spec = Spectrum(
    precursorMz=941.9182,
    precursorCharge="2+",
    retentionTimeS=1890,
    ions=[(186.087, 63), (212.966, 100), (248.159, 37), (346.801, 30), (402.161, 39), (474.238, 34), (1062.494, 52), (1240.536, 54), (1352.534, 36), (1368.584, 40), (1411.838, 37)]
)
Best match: NATDLQNSGM(+15.99)SEEELTK
Match confidence: highly likely
Precursor mass error: -2.3 ppm
Backbone bonds with an ion: 5 of 16
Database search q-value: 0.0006
Measured neutral mass: 1881.822 Da
Annotation:
- 186.09: b2
- 1240.54: y11
- 1062.49: y10-CH4SO
- 1368.58: y12
- 402.16: b4
- 248.16: y2

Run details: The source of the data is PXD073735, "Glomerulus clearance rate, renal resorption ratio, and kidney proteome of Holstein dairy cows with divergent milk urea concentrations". organism=Bos taurus. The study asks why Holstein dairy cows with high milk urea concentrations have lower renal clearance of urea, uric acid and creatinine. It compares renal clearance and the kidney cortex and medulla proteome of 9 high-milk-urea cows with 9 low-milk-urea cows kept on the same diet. enzyme=trypsin. Mass spectrometer: Q Exactive HF.